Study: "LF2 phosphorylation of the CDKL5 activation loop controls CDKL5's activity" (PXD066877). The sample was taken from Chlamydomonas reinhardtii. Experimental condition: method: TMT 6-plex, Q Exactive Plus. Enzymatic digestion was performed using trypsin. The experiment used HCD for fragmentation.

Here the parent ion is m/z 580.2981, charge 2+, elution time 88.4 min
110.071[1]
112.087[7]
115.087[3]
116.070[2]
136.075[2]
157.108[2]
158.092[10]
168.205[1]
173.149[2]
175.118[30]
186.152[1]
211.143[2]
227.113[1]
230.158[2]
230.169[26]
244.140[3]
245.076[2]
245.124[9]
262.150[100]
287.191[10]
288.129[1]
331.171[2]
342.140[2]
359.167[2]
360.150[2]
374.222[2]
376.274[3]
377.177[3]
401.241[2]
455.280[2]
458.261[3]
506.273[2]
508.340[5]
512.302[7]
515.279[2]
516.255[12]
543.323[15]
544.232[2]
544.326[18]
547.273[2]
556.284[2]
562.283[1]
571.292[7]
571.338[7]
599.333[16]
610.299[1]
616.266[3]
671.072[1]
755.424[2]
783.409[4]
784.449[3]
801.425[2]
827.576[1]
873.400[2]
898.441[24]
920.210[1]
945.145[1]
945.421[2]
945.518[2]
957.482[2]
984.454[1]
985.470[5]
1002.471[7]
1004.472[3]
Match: (tmt)-GPAGSPSN(deam)SR (almost certain, 99%)
Chemical formula: C44[13C]4H79N14[15N]O18; Calculated monoisotopic mass: 1158.5832 Da; Error: -1.3 ppm; Bond coverage: 7 of 9; From protein: Uncharacterized protein (CHLRE_08g367250v5, A0A2K3DGY1); Taxon: Chlamydomonas reinhardtii; Observed mass: 1158.582 Da; Residues the ladder does not order: P2-A3, P6-S7
Marked peaks: Imm-R-NH3 112.087, y1-H2O 157.108, y1-NH3 158.092, y1 175.118, tag ion 230.169, y2-H2O 244.140, y2-NH3 245.124, y2 262.150, b1 287.191, y3-H2O 359.167, y3-NH3 360.150, y3 377.177, b3 455.280, b4 512.302, y5-NH3 544.232, precursor-H2O(2+) 571.292, a5 571.338, b5 599.333, y9 873.400, b8 898.441, a9 957.482, b9 985.470